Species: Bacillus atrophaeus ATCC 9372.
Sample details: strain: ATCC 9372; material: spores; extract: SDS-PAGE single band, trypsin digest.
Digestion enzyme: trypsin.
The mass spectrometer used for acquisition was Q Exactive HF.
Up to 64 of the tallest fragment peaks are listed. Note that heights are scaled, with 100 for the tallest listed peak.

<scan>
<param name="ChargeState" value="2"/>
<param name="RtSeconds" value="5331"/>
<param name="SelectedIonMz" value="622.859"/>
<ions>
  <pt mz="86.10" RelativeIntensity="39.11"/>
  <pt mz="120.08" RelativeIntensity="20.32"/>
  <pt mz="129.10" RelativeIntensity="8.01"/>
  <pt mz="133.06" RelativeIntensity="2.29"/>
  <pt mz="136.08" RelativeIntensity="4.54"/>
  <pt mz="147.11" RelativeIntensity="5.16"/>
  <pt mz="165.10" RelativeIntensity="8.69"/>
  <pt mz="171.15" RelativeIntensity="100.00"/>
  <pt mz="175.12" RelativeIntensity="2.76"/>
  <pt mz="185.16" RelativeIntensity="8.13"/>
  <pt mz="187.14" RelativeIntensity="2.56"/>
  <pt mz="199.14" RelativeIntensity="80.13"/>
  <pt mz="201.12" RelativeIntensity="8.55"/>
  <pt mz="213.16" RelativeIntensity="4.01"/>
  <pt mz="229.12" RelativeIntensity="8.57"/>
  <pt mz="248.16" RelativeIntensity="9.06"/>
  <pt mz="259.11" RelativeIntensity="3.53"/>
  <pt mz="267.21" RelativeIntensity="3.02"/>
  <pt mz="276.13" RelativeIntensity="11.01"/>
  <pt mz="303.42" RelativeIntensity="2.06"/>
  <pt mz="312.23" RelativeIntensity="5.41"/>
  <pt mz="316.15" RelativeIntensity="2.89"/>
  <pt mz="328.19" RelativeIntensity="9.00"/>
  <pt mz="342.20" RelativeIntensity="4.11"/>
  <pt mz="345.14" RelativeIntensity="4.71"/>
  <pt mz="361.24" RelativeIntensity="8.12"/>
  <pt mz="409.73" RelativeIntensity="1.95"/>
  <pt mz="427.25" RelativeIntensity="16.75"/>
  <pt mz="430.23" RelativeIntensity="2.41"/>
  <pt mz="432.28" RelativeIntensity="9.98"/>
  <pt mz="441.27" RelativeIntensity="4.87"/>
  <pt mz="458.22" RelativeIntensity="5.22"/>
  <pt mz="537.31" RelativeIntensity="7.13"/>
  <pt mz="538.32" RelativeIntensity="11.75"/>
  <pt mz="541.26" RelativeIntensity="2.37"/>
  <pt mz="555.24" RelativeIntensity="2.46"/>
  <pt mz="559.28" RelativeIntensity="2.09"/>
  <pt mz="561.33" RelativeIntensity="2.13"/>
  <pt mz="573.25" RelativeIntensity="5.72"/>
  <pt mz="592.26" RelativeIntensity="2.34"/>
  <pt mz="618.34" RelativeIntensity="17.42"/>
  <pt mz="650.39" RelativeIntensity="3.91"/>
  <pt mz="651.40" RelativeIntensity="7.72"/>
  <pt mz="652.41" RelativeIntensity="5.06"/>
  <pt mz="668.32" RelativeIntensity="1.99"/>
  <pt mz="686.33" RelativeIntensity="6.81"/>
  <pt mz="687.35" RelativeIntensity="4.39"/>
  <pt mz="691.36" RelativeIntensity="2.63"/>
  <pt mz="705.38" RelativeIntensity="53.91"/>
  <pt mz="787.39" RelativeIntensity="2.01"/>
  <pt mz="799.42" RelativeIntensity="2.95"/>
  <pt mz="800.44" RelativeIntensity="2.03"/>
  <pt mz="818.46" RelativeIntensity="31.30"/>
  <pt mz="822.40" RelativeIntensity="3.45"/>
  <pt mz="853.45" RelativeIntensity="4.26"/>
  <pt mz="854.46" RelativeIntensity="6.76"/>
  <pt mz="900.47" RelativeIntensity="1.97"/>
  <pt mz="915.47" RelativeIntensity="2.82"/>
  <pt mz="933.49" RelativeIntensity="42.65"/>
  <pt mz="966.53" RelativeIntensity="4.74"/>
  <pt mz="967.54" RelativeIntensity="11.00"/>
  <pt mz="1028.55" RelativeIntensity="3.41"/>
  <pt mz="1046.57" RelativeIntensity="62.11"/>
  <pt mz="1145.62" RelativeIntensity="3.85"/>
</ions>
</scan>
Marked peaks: 147.11 y1 +K | 248.16 y2 +T | 361.24 y3 +L | 432.28 y4 +A | 561.33 y5 +E | 618.34 y6 +G | 705.38 y7 +S | 818.46 y8 +I | 409.73 y8 2+ | 933.49 y9 +D | 1046.57 y10 +L | 199.14 b2 +VV | 312.23 b3 +L | 427.25 b4 +D | 129.10 y1-H2O | 915.47 y9-H2O | 1028.55 y10-H2O | 171.15 a2 | 185.16 int. VL-CO | 201.12 int. IS | 213.16 int. VL | 229.12 int. LD | 316.15 int. DIS | 328.19 int. VLD | 342.20 int. LDI | 345.14 int. SGEA | 441.27 int. VLDI | 86.10 imm(L/I)
Possible sequences:
* VVLDISGEALTK | 99%
Modifications: none
Chemical formula: C55H97N13O19
Theoretical neutral mass: 1243.7024 Da
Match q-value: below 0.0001
Protein: 1-phosphofructokinase (BATR1942_04960, A0ABM5LVM1)
Location: 158-169
Species: Bacillus atrophaeus